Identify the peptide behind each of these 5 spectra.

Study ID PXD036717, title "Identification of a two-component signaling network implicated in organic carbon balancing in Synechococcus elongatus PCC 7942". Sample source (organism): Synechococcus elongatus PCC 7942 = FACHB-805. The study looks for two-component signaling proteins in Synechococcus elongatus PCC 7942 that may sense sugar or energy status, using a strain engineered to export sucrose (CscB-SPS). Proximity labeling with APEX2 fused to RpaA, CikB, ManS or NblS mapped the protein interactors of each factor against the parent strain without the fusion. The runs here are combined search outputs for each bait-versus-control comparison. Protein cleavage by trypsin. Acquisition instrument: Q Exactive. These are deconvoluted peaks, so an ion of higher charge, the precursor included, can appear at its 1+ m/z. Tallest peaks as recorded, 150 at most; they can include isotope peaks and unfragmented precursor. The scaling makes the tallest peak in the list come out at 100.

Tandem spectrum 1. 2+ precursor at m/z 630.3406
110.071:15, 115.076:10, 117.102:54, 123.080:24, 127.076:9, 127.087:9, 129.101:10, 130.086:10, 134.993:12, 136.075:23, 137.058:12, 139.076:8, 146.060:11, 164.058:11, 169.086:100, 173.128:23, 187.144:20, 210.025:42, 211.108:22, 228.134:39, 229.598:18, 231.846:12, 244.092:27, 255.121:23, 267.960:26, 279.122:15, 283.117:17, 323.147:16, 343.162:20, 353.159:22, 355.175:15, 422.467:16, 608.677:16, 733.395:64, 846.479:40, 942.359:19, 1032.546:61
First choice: VQDALGFSRPVA
Certainty: 0.90
Modified residues: none
Mass error: -0.3 ppm
Intensity explained: 28%
Annotated peaks:
y7	733.395
y8	846.479
y10	1032.546
b2	228.134
b3	343.162
b2-NH3	211.108

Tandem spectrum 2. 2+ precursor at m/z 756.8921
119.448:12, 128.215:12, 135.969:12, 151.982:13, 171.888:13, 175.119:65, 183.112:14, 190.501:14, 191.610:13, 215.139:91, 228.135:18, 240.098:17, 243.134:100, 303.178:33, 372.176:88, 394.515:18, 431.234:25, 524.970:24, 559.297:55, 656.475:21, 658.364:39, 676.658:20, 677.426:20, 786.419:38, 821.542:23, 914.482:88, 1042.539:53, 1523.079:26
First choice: LEEVQQQVQQQR
Certainty: 0.99
Modified residues: none
Mass error: +0.3 ppm
Intensity explained: 72%
Annotated peaks:
y1	175.119
y2	303.178
y3	431.234
y4	559.297
y5	658.364
y6	786.419
y7	914.482
y8	1042.539
b2	243.134
b3	372.176
a2	215.139
VQ internal	228.135

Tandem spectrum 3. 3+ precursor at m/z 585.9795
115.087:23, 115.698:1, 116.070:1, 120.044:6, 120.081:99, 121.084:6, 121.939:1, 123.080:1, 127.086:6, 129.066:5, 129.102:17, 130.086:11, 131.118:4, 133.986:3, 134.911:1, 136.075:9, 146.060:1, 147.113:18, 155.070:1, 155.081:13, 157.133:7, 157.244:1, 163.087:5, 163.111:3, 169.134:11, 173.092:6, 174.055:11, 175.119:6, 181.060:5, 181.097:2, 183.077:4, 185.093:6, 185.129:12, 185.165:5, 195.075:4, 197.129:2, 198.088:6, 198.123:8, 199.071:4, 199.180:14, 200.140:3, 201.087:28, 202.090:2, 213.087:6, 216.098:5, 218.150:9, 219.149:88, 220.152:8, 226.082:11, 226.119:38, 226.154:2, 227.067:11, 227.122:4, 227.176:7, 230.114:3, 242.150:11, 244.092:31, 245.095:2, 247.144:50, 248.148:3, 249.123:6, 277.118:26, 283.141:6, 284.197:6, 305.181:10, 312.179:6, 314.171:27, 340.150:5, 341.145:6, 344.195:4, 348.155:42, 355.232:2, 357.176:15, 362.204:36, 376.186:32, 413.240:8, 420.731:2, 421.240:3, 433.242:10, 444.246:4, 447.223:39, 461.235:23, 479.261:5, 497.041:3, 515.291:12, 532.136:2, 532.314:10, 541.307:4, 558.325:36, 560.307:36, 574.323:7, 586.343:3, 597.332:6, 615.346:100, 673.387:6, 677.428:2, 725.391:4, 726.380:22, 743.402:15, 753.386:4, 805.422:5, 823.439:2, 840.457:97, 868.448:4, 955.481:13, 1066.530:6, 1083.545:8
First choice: VFEALIQDPQGPVGSAK
Certainty: 0.99
Modified residues: none
Mass error: -2.1 ppm
Intensity explained: 82%
Annotated peaks:
y1	147.113
y2	218.150
y3	305.181
y4	362.204
y6	558.325
y7	615.346
y8	743.402
y9	840.457
y9++	420.731
y10	955.481
y11	1083.545
b2	247.144
b3	376.186
b4	447.223
b5	560.307
b6	673.387
y1-H2O	129.102
y1-NH3	130.086
y2-H2O	200.140
y4-H2O	344.195
y4-NH3++	173.092
y5-NH3	444.246
y7-H2O	597.332
y8-H2O	725.391
y8-NH3	726.380
a2	219.149
a5	532.314
GP-CO internal	127.086
GP internal	155.081
AL-CO internal	157.133
PV-CO internal	169.134
EA-H2O internal	183.077
DP-CO internal	185.093
AL internal	185.129
PV internal	197.129
GSA-H2O internal	198.088
PQ-CO internal	198.123
LI-CO internal	199.180
EA internal	201.087
DP internal	213.087
GSA internal	216.098
PQ internal	226.119
LI internal	227.176
IQ internal	242.150
QD internal	244.092
FE-CO internal	249.123
FE internal	277.118
PQG internal	283.141
EAL internal	314.171
QDP internal	341.145
FEA internal	348.155
LIQ internal	355.232
IQD internal	357.176
PQGPV internal	479.261
immonium F	120.081
immonium F M+1	121.084
EA internal M+1	202.090
a2 M+1	220.152
PQ internal M+1	227.122
QD internal M+1	245.095
b2 M+1	248.148

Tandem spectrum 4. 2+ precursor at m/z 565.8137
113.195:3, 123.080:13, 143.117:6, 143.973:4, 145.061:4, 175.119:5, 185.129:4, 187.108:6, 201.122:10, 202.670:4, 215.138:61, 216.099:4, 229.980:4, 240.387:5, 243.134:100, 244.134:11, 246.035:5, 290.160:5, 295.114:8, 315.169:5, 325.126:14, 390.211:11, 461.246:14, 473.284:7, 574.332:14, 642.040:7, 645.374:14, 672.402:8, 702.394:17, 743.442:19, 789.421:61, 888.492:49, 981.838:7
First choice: IEVSGAIAGGTR
Certainty: 0.99
Modified residues: none
Mass error: +3.3 ppm
Intensity explained: 75%
Annotated peaks:
y1	175.119
y4	390.211
y5	461.246
y6	574.332
y7	645.374
y8	702.394
y9	789.421
y10	888.492
b2	243.134
a2	215.138
SG internal	145.061
AI internal	185.129
VS internal	187.108
SGA internal	216.099
VSGA internal	315.169
b2 M+1	244.134

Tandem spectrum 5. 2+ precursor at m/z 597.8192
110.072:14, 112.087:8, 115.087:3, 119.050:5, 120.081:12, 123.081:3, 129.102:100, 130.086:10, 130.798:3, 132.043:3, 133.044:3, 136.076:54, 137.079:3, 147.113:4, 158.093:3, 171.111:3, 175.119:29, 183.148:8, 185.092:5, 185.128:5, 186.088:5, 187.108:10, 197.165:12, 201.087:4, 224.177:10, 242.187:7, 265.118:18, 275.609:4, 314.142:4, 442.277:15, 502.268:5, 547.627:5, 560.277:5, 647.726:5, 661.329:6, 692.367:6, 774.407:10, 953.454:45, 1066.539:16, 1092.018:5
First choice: KLTC(cam)SYPGIR
Certainty: 0.99
Modified residues: carbamidomethylation on C4
Mass error: +1.0 ppm
Intensity explained: 42%
Annotated peaks:
y1	175.119
y4	442.277
y6	692.367
y8	953.454
y9	1066.539
b2	242.187
y1-NH3	158.093
b2-H2O	224.177
immonium R-NH3	112.087
immonium C(cam)	133.044
immonium Y	136.076
immonium Y M+1	137.079